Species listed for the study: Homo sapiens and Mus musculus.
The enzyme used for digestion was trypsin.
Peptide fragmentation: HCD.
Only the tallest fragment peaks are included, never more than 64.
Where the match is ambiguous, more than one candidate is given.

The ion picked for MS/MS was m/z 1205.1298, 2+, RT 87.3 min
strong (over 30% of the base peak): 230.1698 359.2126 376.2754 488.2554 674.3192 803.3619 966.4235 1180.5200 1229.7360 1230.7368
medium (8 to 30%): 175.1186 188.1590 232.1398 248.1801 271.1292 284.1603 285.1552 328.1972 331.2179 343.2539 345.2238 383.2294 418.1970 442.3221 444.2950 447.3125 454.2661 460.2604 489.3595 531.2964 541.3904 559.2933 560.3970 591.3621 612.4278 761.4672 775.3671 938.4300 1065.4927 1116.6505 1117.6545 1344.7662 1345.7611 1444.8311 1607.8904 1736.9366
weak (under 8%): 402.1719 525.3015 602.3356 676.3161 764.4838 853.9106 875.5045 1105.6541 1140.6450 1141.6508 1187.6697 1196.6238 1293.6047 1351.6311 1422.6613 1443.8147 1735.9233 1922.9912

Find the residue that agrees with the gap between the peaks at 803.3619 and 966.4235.
A difference of 163.0616 is observed; it matches tyrosine (Y), residue mass 163.0633.

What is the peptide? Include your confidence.
(+229.16)-EEADEYVDIGALNGIFVLGR 99%

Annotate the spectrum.
y1	175.1186
y2	232.1398
y3	345.2238
y4	444.2950
y5	591.3621
y7	761.4672
y8	875.5045
y11	1116.6505
y12	1229.7360
y13	1344.7662
y16	1735.9233
b1	359.2126
b2	488.2554
b3	559.2933
b4	674.3192
b5	803.3619
b6	966.4235
b7	1065.4927
b8	1180.5200
b9	1293.6047
y3-NH3	328.1972
a1	331.2179
a2	460.2604
a3	531.2964
a5	775.3671
a6	938.4300
precursor-NH3^2	1196.6238
int. LNG	285.1552
cleaved tag	230.1698
y11 isotope	1117.6545
y12 isotope	1230.7368
y13 isotope	1345.7611
y16 isotope	1736.9366

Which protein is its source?
ATP-citrate synthase (Acly, Q91V92, Mus musculus), residues 1036 to 1055.

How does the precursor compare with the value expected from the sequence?
The error is +1.0 ppm, given a calculated m/z of 1205.1286.